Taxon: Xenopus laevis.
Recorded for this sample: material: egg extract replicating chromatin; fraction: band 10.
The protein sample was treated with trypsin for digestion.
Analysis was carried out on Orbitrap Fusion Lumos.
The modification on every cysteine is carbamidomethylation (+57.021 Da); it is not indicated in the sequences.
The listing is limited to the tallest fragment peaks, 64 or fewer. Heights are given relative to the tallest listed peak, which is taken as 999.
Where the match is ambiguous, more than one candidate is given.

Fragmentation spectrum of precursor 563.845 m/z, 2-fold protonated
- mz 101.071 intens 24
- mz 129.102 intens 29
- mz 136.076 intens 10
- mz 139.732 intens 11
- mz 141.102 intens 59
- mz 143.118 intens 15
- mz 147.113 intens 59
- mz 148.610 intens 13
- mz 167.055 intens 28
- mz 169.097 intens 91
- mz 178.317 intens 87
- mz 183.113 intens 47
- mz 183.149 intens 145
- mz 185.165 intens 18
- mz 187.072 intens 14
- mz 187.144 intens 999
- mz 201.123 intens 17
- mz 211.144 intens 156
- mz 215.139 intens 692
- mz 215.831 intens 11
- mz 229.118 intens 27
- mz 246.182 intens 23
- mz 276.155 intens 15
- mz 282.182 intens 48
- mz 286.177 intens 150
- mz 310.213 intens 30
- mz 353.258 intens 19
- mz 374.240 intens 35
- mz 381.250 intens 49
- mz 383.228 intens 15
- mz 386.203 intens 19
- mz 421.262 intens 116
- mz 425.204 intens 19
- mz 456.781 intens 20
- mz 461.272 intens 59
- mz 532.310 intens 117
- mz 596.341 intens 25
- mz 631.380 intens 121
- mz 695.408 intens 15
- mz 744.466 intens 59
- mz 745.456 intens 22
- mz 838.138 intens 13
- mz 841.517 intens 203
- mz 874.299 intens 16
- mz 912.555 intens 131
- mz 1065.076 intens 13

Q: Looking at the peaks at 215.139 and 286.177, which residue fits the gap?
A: That is a gap of 71.038, so it matches alanine (A) (residue mass 71.037).

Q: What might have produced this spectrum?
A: TIAPLVASGAVK (99%)

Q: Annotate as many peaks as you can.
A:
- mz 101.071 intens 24 unknown
- mz 129.102 intens 29 y1-H2O
- mz 136.076 intens 10 unknown
- mz 139.732 intens 11 unknown
- mz 141.102 intens 59 internal AP-CO
- mz 143.118 intens 15 unknown
- mz 147.113 intens 59 y1
- mz 148.610 intens 13 unknown
- mz 167.055 intens 28 unknown
- mz 169.097 intens 91 internal AP
- mz 178.317 intens 87 unknown
- mz 183.113 intens 47 unknown
- mz 183.149 intens 145 internal PL-CO
- mz 185.165 intens 18 unknown
- mz 187.072 intens 14 unknown
- mz 187.144 intens 999 a2
- mz 201.123 intens 17 unknown
- mz 211.144 intens 156 internal PL
- mz 215.139 intens 692 b2
- mz 215.831 intens 11 unknown
- mz 229.118 intens 27 unknown
- mz 246.182 intens 23 y2
- mz 276.155 intens 15 unknown
- mz 282.182 intens 48 internal IAP
- mz 286.177 intens 150 b3
- mz 310.213 intens 30 internal PLV
- mz 353.258 intens 19 unknown
- mz 374.240 intens 35 y4
- mz 381.250 intens 49 internal APLV
- mz 383.228 intens 15 b4
- mz 386.203 intens 19 unknown
- mz 421.262 intens 116 y9++
- mz 425.204 intens 19 unknown
- mz 456.781 intens 20 y10++
- mz 461.272 intens 59 y5
- mz 532.310 intens 117 y6
- mz 596.341 intens 25 unknown
- mz 631.380 intens 121 y7
- mz 695.408 intens 15 unknown
- mz 744.466 intens 59 y8
- mz 745.456 intens 22 unknown
- mz 838.138 intens 13 unknown
- mz 841.517 intens 203 y9
- mz 874.299 intens 16 unknown
- mz 912.555 intens 131 y10
- mz 1065.076 intens 13 unknown

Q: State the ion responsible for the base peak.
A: Assignment for m/z 187.144: a2, i.e. the first 2 residues (TI), charge 1+, minus CO.

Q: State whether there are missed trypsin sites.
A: No site was missed.